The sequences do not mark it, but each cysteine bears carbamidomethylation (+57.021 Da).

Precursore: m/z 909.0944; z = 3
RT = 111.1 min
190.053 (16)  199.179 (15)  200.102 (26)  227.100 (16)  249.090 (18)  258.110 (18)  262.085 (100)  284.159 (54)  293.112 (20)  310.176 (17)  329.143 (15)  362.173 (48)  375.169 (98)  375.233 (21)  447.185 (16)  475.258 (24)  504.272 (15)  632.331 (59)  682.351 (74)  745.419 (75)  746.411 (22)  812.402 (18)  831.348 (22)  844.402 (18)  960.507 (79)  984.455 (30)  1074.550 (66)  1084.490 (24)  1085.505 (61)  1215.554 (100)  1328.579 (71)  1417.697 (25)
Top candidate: QAEYENLM[Oxidation]GQKDDLNSQLQESLR
Estimated probability: 90%
Next best: -
Modifications: oxidation on M8; Molecular formula: C112H181N33O44S; Calculated monoisotopic mass: 2724.2661 Da; Mass error: -1.7 ppm; Share of listed intensity explained: 39%; Backbone bonds with an ion: 9 of 22; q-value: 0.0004; Precursor neutral mass: 2724.261 Da; Residues whose order the peaks leave open: Q1-A2, Y4-K11, D12-L14, S16-Q17, S21-R23
Ions assigned:
190.053 (16)[?]  199.179 (15)[?]  200.102 (26)[b2]  227.100 (16)[?]  249.090 (18)[?]  258.110 (18)[?]  262.085 (100)[?]  284.159 (54)[?]  293.112 (20)[?]  310.176 (17)[?]  329.143 (15)[b3]  362.173 (48)[?]  375.169 (98)[int. NLM[Oxidation]]  375.233 (21)[y3]  447.185 (16)[?]  475.258 (24)[?]  504.272 (15)[y4]  632.331 (59)[y5]  682.351 (74)[?]  745.419 (75)[y6]  746.411 (22)[?]  812.402 (18)[?]  831.348 (22)[b7-17]  844.402 (18)[?]  960.507 (79)[y8]  984.455 (30)[?]  1074.550 (66)[y9]  1084.490 (24)[?]  1085.505 (61)[?]  1215.554 (100)[?]  1328.579 (71)[?]  1417.697 (25)[y12]

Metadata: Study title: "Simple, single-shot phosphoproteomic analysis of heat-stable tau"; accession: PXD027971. The study's record names Macaca mulatta and Rattus norvegicus. Digested with trypsin. The instrument in this experiment was Q Exactive.